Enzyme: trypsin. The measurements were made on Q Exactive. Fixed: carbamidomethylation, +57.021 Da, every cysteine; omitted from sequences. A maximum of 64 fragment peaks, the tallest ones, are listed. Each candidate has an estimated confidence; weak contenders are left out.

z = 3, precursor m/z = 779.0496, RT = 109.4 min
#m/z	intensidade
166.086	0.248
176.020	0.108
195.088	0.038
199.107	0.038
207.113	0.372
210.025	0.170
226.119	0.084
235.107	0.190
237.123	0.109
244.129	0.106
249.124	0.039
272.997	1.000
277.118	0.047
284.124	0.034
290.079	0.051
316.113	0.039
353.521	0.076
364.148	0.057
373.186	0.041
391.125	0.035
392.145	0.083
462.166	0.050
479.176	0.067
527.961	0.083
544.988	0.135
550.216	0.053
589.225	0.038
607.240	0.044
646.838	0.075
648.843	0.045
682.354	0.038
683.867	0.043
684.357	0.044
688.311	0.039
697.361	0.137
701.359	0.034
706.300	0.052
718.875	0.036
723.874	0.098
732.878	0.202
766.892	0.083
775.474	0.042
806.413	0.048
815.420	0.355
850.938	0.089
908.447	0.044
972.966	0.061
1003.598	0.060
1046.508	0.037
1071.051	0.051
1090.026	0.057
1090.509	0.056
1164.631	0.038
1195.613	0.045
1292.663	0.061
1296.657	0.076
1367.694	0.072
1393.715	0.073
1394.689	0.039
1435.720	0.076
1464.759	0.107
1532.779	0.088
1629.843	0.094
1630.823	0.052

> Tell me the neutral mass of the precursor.
The neutral mass is 2334.127 Da, from (m/z − 1.00728) × 3.

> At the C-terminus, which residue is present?
That is phenylalanine (F).

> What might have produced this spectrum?
GVSFEDAPPPKLNKEVCETAF (near certain)

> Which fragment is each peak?
166.09 -> y1 +F | 237.12 -> y2 +A | 1435.72 -> y12 | 1532.78 -> y13 +P | 766.89 -> y13(2+) | 1629.84 -> y14 +P | 815.42 -> y14(2+) | 850.94 -> y15(2+) +A | 908.45 -> y16(2+) +D | 972.97 -> y17(2+) +E | 1046.51 -> y18(2+) +F | 1090.03 -> y19(2+) +S | 244.13 -> b3 +GVS | 706.30 -> b7 | 806.41 -> y14-18(2+) | 226.12 -> b3-18 | 373.19 -> b4-18 | 284.12 -> int DAP | 316.11 -> int EDA | 364.15 -> int SFE | 391.13 -> int CET | 392.15 -> int FED | 462.17 -> int CETA | 479.18 -> int SFED

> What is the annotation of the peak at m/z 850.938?
The signal at m/z 850.938 is annotated y15(2+): the last 15 residues (APPPKLNKEVCETAF), charge 2+.

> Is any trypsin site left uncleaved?
Missed cleavage count: 2; located after K11 and K14.

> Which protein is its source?
Putative mitochondrial RNA binding complex 1 subunit (C3747_80g26, A0A2V2WL23, Trypanosoma cruzi), residues 322 to 342 (shared; other genes: 1).